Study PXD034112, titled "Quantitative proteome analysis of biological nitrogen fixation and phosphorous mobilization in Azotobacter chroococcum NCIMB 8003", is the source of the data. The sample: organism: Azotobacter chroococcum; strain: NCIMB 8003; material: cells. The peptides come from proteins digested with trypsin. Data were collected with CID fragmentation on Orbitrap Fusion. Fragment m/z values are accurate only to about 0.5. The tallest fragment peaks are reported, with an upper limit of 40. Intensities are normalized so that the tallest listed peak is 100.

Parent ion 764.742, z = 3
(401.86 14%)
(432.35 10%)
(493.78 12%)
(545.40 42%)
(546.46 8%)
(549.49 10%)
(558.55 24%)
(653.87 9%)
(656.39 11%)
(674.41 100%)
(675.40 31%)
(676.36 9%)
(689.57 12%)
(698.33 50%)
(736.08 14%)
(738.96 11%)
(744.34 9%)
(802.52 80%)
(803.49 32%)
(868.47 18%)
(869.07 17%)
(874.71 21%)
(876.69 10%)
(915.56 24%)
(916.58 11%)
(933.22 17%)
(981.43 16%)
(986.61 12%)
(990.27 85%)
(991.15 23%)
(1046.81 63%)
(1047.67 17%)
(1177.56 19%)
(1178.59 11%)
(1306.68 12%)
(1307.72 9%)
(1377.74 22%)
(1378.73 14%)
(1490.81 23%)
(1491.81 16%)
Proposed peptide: SLINEYRATEEAIKELQER [0.99]
PTMs: none | Explained intensity: 88% | Backbone bonds with an ion: 12 of 18 | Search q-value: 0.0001 | Measured neutral mass: 2291.204 Da | Order taken from the database: Y6-E10, Q17-R19
Peak assignments: 674.41 (y(5)+) | 990.27 (y(16)++) | 802.52 (y(6)+) | 1046.81 (y(17)++) | 698.33 (y(17)+++) | 545.40 (y(4)+) | 803.49 (y(6)+ 13C) | 675.40 (y(5)+ 13C) | 558.55 (y(9)++) | 915.56 (y(7)+) | 1490.81 (b(13)+) | 1377.74 (b(12)+) | 874.71 (b(15)++) | 1177.56 (b(10)+) | 868.47 (y(14)++) | 933.22 (y(15)++) | 1491.81 (b(13)+ 13C) | 736.08 (y(18)+++) | 401.86 (y(6)++) | 1378.73 (b(12)+ 13C) | 689.57 (b(12)++) | 493.78 (y(8)++) | 1306.68 (b(11)+) | 986.61 (y(8)+) | 916.58 (y(7)+ 13C) | 1178.59 (b(10)+ 13C) | 656.39 (y(5)-H2O+) | 549.49 (y(9)-H2O++) | 432.35 (y(3)+) | 653.87 (b(11)++) | 1307.72 (b(11)+ 13C) | 546.46 (y(4)+ 13C)